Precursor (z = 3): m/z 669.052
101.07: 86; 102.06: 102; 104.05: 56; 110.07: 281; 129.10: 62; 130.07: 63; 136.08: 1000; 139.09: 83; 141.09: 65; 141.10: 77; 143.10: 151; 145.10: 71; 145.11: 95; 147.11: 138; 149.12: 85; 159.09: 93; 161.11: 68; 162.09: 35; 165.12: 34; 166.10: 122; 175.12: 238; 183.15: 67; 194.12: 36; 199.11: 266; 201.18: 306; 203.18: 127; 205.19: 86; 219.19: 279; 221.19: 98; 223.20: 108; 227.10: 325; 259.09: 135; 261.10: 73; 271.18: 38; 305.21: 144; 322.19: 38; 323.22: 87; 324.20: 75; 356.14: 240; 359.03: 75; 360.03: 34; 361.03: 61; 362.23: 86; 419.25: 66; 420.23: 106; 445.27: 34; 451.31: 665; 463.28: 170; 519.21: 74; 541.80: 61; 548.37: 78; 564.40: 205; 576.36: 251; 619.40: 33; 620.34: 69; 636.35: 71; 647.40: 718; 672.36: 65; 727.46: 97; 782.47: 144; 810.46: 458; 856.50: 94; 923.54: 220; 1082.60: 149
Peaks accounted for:
m/z 451.31: y1
m/z 564.40: y2
m/z 727.46: y3
m/z 856.50: y4
m/z 1082.60: y6
m/z 541.80: y6^2+
m/z 362.23: b1
m/z 463.28: b2
m/z 576.36: b3
m/z 647.40: b4
m/z 810.46: b5
m/z 923.54: b6
m/z 445.27: b2-18
m/z 548.37: a3
m/z 619.40: a4
m/z 782.47: a5
m/z 199.11: int. PE-28
m/z 227.10: int. PE
m/z 259.09: int. EE
m/z 356.14: int. PEE
m/z 519.21: int. PEEY
m/z 102.06: immonium E
m/z 136.08: immonium Y
m/z 305.21: tag ion
Sequence: (itraq8)-GTLAYLPEEYLK(itraq8), probability 50% / (itraq8)-GTLAYLPEEYIK(itraq8), probability 50%

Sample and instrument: Proteins were digested with trypsin. The mass spectrometer was Q Exactive.